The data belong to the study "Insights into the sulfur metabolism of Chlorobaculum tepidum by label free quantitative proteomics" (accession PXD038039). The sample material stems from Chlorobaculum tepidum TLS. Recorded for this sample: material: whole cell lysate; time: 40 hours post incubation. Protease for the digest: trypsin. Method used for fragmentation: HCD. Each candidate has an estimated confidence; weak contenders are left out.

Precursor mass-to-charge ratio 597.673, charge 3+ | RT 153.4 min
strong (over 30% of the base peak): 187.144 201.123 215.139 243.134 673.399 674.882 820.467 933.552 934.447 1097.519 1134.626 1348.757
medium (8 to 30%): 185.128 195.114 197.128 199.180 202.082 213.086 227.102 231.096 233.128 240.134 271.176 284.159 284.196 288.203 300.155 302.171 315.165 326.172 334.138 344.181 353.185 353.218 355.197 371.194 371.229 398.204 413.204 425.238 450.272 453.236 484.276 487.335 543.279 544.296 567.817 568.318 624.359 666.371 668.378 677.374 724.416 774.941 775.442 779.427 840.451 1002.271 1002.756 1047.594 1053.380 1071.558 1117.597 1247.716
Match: IETVTISNLFGEAIKR
Probability correct: 98%
Lower-ranked matches: none found
Mods: none
Formula: C80H135N21O25
Theoretical neutral mass: 1789.9938 Da
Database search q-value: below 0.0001
From protein: Ribose-phosphate pyrophosphokinase (prs, Q8KCQ2)
Location: 284-299
Species: Chlorobaculum tepidum
Precursor neutral mass: 1789.997 Da
Order not fixed by the main ion series: I1-E2, G11-E12, A13-R16
Identified fragments:
185.128	int(AI)
201.123	int(TV)
202.082	int(SN)
213.086	int(ET-H2O)
215.139	a(2)
231.096	int(ET)
243.134	b(2)
284.159	int(TVT-H2O)
302.171	int(TVT)
315.165	int(ISN)
326.172	b(3)-H2O
334.138	int(FGE)
344.181	b(3)
371.194	int(GEAI)
425.238	b(4)-H2O
487.335	y(4)
544.296	b(5)
567.817	y(10)++
568.318	y(10)++ isotope
624.359	y(11)++
666.371	y(12)-NH3++
673.399	y(6)
674.882	y(12)++
724.416	y(13)++
774.941	y(14)++
775.442	y(14)++ isotope
820.467	y(7)
840.451	b(8)-H2O
933.552	y(8)
1047.594	y(9)
1117.597	y(10)-NH3
1134.626	y(10)
1247.716	y(11)
1348.757	y(12)